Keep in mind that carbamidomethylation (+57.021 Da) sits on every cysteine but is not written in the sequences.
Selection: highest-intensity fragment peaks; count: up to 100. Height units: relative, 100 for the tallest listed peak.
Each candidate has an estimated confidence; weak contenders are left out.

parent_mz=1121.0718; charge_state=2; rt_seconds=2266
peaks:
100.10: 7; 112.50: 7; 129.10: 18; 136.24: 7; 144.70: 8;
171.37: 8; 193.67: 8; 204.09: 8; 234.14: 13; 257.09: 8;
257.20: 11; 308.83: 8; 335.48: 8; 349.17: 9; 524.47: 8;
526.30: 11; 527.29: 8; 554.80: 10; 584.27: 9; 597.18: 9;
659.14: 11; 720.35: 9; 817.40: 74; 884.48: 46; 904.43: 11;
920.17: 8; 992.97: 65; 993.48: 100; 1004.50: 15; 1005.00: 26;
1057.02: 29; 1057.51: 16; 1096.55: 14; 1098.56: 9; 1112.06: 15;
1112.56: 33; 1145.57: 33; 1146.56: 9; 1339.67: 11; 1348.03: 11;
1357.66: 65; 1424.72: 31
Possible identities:
* KKPGDASSLPDAGLSPGSQVDSK (90%)
Modified residues: none
Precursor mass error: +0.3 ppm
Order not fixed by the main ion series: P3-D5, A6-L9, P10-D11, A12-L14, G17-V20, S22-K23
Peak identities: y1-H2O 129.10; y2 234.14; b2 257.20; y3 349.17; b5 526.30; internal-PGSQVD 584.27; y7 720.35; y8 817.40; b9 884.48; y9 904.43; y21++ 992.97; y21++ M+1 993.48; b21++ 1004.50; b21++ M+1 1005.00; y22++ 1057.02; y11-NH3 1057.51; b11 1096.55; parent-H2O++ 1112.06; parent-NH3++ 1112.56; y12 1145.57; y14-H2O 1339.67; y14 1357.66; b15 1424.72

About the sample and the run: The sample was sourced from Homo sapiens. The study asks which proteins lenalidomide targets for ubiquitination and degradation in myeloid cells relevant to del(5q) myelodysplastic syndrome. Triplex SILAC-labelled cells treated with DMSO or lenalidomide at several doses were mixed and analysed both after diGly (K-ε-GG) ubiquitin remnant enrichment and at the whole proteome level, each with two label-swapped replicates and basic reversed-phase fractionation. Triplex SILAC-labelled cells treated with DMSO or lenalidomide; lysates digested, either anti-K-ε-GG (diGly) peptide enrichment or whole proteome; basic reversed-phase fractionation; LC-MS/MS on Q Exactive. Sample conditions: extract: whole proteome; method: triplex SILAC (light/medium/heavy), basic reversed-phase fractionation, Q Exactive; silac mix: light lenalidomide 1 uM, medium lenalidomide 10 uM, heavy DMSO; fraction: 19. enzyme=trypsin. The fragments were produced by HCD.